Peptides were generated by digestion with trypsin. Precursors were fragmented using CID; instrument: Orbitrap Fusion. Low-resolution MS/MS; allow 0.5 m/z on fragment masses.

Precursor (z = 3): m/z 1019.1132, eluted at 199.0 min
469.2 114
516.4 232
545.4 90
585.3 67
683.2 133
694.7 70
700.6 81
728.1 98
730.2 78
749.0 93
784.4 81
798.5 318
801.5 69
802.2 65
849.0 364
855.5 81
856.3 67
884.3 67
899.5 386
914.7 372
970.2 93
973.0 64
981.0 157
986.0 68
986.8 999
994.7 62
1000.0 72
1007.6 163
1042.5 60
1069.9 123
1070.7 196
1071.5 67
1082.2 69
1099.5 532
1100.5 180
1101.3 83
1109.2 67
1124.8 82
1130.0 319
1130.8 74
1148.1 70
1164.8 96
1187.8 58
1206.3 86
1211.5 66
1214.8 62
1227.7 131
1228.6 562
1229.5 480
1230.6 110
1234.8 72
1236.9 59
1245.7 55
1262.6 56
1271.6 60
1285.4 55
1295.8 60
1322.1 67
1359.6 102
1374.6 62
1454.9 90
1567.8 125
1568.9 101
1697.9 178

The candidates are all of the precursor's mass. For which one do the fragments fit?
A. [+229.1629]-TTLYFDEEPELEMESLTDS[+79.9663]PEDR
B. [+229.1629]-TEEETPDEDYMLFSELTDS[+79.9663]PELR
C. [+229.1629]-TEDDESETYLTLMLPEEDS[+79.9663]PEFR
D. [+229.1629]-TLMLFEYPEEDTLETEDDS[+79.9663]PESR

A
In terms of matched b and y ions, the counts are 14 for A, 1 for B, 0 for C and 1 for D.

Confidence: 0.98
Ions assigned:
516.4 → y4
545.4 → b3
585.3 → y5-H3PO4
683.2 → y5
728.1 → b10++
784.4 → b11++
798.5 → y6
849.0 → b12++
855.5 → b5
899.5 → y7
914.7 → y15++ or b13++
986.8 → precursor-H3PO4+++
994.7 → y17-H3PO4++
1099.5 → y9
1100.5 → y9 isotope
1130.0 → b17++
1211.5 → y10-NH3
1228.6 → y10 or b8
1359.6 → y11
1374.6 → b21-H2O++
1454.9 → b10
1567.8 → b11
1568.9 → b11 isotope